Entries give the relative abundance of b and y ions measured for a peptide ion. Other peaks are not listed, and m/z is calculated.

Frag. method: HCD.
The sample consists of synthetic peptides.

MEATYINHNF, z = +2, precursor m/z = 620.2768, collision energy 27
166.086   48 "y_1"
261.090   100 "b_2"
280.129   6 "y_2"
332.127   39 "b_3"
417.188   26 "y_3"
433.175   10 "b_4"
531.231   35 "y_4"
537.737   7 "b_9^2"
644.315   35 "y_5"
807.378   45 "y_6"
908.426   47 "y_7"
979.463   95 "y_8"
1074.467   6 "b_9"
1108.506   26 "y_9"

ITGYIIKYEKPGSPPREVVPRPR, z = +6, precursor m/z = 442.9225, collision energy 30
175.119   1 "y_1"
215.139   4 "b_2"
263.166   2 "y_4^2"
272.172   2 "y_2"
401.575   3 "y_10^3"
426.756   2 "y_7^2"
430.586   2 "y_11^3"
435.224   4 "b_4"
449.593   11 "y_12^3"
481.944   100 "y_13^3"
524.642   17 "y_14^3"
525.326   6 "y_4"
567.657   7 "y_15^3"
601.859   5 "y_10^2"
622.011   33 "y_16^3"
645.375   5 "y_11^2"
664.709   27 "y_17^3"
673.886   9 "y_12^2"
702.404   11 "y_18^3"
722.413   50 "y_13^2"
740.099   2 "y_19^3"
786.460   5 "y_14^2"
850.981   4 "y_15^2"
932.513   4 "y_16^2"

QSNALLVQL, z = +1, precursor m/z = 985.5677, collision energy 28
216.098   11 "b_2"
260.160   25 "y_2"
330.141   12 "b_3"
359.229   14 "y_3"
401.178   63 "b_4"
472.313   8 "y_4"
514.262   93 "b_5"
585.397   4 "y_5"
627.346   100 "b_6"
656.434   3 "y_6"
726.414   60 "b_7"
854.473   27 "b_8"

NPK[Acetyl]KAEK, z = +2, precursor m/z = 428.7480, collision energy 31
147.113   19 "y_1"
212.103   2 "b_2"
276.155   5 "y_2"
323.200   3 "y_5^2"
347.193   10 "y_3"
371.727   100 "y_6^2"
382.208   5 "b_3"
475.287   12 "y_4"
581.341   3 "b_5"
645.393   15 "y_5"
710.383   3 "b_6"
742.446   21 "y_6"

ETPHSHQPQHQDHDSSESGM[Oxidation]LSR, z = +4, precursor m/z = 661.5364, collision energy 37
175.119   34 "y_1"
231.098   28 "b_2"
261.639   6 "y_4^2"
262.151   48 "y_2"
290.150   5 "y_5^2"
333.666   8 "y_6^2"
375.235   60 "y_3"
398.187   3 "y_7^2"
409.183   5 "b_7^2"
465.209   8 "b_4"
522.270   18 "y_4"
534.558   12 "y_14^3"
552.241   9 "b_5"
558.905   8 "b_14^3"
577.245   8 "y_15^3"
579.292   57 "y_5"
587.916   5 "b_15^3"
590.268   5 "b_10^2"
609.596   5 "y_16^3"
611.262   17 "y_11^2"
666.324   100 "y_6"
668.775   5 "y_12^2"
689.300   15 "b_6"
711.811   3 "b_12^2"
726.979   5 "y_19^3"
732.805   5 "y_13^2"
772.665   11 "y_20^3"
780.340   3 "b_13^2"
795.367   31 "y_7"
801.334   34 "y_14^2"
805.016   12 "y_21^3"
817.359   11 "b_7"
865.363   12 "y_15^2"
882.399   71 "y_8"
913.890   28 "y_16^2"
969.431   46 "y_9"
1042.470   3 "b_9"
1046.448   5 "y_18^2"
1084.458   15 "y_10"
1089.964   3 "y_19^2"
1221.516   9 "y_11"
1336.543   5 "y_12"

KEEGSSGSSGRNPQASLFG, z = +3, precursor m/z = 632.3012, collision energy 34
223.108   100 "y_2"
258.145   6 "b_2"
336.192   3 "y_3"
381.667   2 "b_8^2"
387.187   7 "b_3"
423.224   1 "y_4"
444.209   3 "b_4"
531.241   4 "b_5"
531.744   4 "b_11^2"
588.766   26 "b_12^2"
618.273   3 "b_6"
637.292   6 "b_13^2"
675.294   6 "b_7"
701.321   35 "b_14^2"
736.840   28 "b_15^2"
780.356   65 "b_16^2"
819.379   4 "y_17^2"
836.898   28 "b_17^2"
1062.481   1 "b_11"
1176.524   2 "b_12"

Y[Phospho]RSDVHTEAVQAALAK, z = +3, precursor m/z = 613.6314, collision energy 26
147.113   23 "y_1"
218.150   19 "y_2"
301.187   2 "y_6^2"
331.234   8 "y_3"
402.271   3 "y_4"
419.666   50 "b_6^2"
470.190   38 "b_7^2"
473.308   5 "y_5"
534.711   30 "b_8^2"
569.814   11 "y_11^2"
570.229   36 "b_9^2"
601.367   16 "y_6"
602.197   97 "b_4"
619.349   100 "y_12^2"
683.793   23 "b_11^2"
700.435   21 "y_7"
701.265   27 "b_5"
719.312   52 "b_12^2"
754.830   69 "b_13^2"
771.472   35 "y_8"
811.372   15 "b_14^2"
838.324   12 "b_6"
846.891   11 "b_15^2"
900.515   30 "y_9"
1001.563   43 "y_10"

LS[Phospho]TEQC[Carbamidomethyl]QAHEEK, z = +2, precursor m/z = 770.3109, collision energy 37
147.113   31 "y_1"
276.155   36 "y_2"
281.090   3 "b_2"
405.198   40 "y_3"
451.195   5 "y_7^2"
511.180   2 "b_4"
515.225   9 "y_8^2"
542.257   100 "y_4"
579.746   7 "y_9^2"
613.294   65 "y_5"
630.270   4 "y_10^2"
741.353   31 "y_6"
901.383   87 "y_7"
1029.442   35 "y_8"
1158.484   19 "y_9"
1259.532   4 "y_10"

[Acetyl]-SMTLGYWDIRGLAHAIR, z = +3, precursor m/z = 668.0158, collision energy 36
175.119   12 "y_1"
261.090   5 "b_2"
288.203   1 "y_2"
359.240   1 "y_3"
362.138   13 "b_3"
447.275   3 "y_8^2"
496.299   2 "y_4"
503.817   52 "y_9^2"
532.244   1 "b_5"
561.331   6 "y_10^2"
567.336   3 "y_5"
654.370   11 "y_11^2"
735.902   13 "y_12^2"
737.442   7 "y_7"
764.413   100 "y_13^2"
820.955   40 "y_14^2"
871.478   27 "y_15^2"
936.999   2 "y_16^2"